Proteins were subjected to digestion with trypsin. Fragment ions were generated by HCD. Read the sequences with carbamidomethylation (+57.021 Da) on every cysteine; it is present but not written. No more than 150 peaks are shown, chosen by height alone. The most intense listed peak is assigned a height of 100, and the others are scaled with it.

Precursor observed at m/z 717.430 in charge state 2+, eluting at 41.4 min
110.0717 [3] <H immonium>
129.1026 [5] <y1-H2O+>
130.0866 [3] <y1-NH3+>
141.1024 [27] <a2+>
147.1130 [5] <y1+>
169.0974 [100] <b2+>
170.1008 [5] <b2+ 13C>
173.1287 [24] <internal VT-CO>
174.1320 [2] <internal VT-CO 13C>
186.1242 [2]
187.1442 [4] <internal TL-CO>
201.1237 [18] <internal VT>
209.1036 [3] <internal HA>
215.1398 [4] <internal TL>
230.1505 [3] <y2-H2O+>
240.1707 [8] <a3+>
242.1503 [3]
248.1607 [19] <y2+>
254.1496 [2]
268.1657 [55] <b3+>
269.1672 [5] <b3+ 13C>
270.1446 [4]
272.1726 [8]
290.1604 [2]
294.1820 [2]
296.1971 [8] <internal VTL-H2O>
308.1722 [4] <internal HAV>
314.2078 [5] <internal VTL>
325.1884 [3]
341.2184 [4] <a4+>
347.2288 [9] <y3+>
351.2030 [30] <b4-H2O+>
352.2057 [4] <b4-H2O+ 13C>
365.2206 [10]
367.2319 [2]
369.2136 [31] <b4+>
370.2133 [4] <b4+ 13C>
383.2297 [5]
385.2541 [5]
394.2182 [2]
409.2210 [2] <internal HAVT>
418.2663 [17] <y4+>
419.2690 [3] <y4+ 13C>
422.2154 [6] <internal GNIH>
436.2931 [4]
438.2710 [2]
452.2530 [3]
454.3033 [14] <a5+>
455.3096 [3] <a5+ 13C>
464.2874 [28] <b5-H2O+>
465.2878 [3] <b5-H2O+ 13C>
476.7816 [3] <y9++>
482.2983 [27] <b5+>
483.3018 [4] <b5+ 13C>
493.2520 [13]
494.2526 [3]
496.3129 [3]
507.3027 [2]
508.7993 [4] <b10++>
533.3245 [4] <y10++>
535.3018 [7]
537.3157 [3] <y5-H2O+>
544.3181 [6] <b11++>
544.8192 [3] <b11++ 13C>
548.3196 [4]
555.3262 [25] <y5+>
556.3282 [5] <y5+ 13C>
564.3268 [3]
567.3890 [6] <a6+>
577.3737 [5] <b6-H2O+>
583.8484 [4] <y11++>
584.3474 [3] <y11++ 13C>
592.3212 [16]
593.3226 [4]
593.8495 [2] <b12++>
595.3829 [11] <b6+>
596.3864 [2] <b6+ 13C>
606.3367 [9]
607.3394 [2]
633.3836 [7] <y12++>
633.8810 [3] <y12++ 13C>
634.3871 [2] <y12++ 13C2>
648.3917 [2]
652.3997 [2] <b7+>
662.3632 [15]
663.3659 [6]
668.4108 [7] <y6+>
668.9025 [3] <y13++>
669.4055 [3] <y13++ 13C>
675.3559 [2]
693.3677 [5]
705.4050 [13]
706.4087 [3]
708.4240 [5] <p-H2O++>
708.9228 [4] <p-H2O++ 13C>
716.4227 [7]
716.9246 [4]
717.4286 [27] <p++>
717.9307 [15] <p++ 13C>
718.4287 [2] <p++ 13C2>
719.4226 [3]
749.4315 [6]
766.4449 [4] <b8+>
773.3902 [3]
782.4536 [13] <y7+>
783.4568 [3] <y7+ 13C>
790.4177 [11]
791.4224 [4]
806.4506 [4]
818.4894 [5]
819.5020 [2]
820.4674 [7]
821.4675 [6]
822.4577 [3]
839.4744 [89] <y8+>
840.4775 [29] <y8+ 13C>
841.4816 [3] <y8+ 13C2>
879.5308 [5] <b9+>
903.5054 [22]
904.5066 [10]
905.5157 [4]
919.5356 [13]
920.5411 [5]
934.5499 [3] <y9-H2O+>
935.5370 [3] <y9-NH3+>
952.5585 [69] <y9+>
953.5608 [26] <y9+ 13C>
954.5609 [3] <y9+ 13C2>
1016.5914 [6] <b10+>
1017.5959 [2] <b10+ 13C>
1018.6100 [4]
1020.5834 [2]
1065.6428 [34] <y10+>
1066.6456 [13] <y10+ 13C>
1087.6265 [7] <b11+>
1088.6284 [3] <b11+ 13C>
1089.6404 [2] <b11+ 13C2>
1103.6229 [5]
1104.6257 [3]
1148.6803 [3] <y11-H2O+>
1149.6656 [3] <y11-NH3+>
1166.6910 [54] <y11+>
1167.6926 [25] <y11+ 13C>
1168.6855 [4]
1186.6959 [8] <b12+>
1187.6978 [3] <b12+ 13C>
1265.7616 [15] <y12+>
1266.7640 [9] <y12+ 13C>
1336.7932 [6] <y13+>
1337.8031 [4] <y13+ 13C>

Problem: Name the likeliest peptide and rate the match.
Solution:
1. PAVTLLGNIHAVTK: 0.99

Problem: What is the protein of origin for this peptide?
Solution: 2-hydroxyacyl-CoA lyase 1 (HACL1, Q9UJ83), residues 317 to 330.

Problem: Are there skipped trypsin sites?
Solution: Missed cleavages: none.

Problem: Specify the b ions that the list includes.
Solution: b2, b3, b4, b5, b6, b7, b8, b9, b10, b11 and b12.